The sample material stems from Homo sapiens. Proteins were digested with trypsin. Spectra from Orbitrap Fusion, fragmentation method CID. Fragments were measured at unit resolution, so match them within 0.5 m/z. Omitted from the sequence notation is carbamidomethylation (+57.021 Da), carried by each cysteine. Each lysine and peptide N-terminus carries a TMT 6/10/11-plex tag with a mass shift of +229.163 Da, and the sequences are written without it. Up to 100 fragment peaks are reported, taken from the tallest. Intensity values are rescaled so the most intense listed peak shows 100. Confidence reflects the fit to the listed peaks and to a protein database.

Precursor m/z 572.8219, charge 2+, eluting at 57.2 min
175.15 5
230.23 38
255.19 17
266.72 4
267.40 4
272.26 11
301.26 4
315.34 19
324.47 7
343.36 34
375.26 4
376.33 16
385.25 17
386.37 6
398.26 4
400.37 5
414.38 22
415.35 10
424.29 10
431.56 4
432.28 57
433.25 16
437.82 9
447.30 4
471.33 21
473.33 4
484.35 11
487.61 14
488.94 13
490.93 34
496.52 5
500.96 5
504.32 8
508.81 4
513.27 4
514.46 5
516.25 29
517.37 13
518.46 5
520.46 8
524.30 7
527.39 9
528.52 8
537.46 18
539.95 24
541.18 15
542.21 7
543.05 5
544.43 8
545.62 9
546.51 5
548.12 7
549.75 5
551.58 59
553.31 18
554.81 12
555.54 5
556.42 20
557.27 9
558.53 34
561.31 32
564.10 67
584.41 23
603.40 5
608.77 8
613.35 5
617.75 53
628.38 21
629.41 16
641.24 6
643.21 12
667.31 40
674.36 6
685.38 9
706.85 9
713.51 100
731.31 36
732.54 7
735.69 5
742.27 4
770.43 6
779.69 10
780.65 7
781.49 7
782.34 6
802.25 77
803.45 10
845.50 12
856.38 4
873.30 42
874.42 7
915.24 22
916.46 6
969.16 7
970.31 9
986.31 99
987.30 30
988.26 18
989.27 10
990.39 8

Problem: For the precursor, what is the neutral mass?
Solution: 1143.629 Da. Working: subtract the proton mass 1.00728 from the m/z, then multiply by 2.

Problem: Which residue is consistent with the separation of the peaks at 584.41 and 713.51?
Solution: The peaks are 129.10 apart, matching glutamate (E) with residue mass 129.04.

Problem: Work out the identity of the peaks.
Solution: y1 = 175.15 | y2-NH3 = 255.19 | y2 = 272.26 | a1 = 315.34 | b1 = 343.36 | b2 = 414.38 | y3 = 432.28 | y3 M+1 = 433.25 | b3 = 471.33 | a4 = 556.42 | y4 = 561.31 | precursor-H2O++ = 564.10 | b4 = 584.41 | y5 = 674.36 | b5 = 713.51 | y6 = 731.31 | y7 = 802.25 | y7 M+1 = 803.45 | a6 = 845.50

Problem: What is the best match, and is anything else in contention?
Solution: LAGIECPR
Estimated confidence: 99%

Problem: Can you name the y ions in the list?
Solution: y1, y2, y3, y4, y5, y6 and y7.

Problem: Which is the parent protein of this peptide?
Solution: Staphylococcal nuclease domain-containing protein 1 (SND1, Q7KZF4), residues 555 to 562.

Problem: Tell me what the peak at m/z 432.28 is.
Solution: The signal at m/z 432.28 is annotated y3: the last 3 residues (CPR), charge 1+.